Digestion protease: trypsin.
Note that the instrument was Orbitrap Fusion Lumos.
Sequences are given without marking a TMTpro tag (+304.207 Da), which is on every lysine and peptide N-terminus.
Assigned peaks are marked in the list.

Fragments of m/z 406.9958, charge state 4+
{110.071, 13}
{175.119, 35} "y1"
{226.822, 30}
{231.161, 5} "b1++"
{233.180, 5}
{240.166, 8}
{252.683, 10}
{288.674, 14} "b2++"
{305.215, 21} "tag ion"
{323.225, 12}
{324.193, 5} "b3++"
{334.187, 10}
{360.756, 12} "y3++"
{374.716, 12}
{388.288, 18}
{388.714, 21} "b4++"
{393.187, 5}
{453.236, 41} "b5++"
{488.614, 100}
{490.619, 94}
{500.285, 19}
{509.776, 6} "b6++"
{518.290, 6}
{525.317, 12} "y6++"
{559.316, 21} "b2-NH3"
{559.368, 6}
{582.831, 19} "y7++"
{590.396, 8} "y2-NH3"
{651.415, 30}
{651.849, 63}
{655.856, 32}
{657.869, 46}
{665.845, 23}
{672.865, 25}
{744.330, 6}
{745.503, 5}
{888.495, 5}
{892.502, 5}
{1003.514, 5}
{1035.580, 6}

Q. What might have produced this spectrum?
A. RDAEELKR - almost certain

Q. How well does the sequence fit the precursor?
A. Error -0.8 ppm vs. calculated m/z 406.9961.

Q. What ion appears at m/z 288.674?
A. You are looking at b2++ at m/z 288.674, which corresponds to the first 2 residues (RD), charge 2+.

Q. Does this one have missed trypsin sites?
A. Missed cleavage count: 2; located after R1 and K7.